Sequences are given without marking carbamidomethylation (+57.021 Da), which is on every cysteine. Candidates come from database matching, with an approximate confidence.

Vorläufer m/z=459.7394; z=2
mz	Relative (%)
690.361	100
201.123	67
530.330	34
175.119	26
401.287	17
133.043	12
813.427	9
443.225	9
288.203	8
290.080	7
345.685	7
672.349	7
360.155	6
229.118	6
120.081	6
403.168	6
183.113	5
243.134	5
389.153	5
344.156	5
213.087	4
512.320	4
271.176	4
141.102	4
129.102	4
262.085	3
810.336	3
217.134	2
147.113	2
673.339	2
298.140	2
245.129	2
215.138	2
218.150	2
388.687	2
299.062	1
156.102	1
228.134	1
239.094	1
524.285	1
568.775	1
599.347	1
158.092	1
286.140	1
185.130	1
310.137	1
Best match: DLCEIIR [0.95]
Modifications: only the fixed ones
Calculated mass: 917.4641 Da
Bonds covered: 5 of 6
Peak assignments: y1 175.12; y2 288.20; y3 401.29; y4 530.33; y5 690.36; y5^2 345.69; b2 229.12; b3 389.15; y1-17 158.09; y2-17 271.18; y4-18 512.32; y5-18 672.35; y5-17 673.34; a2 201.12; int EI-28 215.14; int EI 243.13; int CE-28 262.09; int CE 290.08; int LCE 403.17; imm C(cam) 133.04

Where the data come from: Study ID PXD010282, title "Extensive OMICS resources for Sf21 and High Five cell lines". The study covers Spodoptera frugiperda and Trichoplusia ni. Recorded for this sample: strain: High Five; material: cells; extract: tryptic peptides, high pH reversed-phase prefractionated; method: MaxQuant Andromeda peak list, HCD FTMS. Peptides were produced with trypsin as the protease. Charge deconvolution was applied to those fragments whose charge was readable.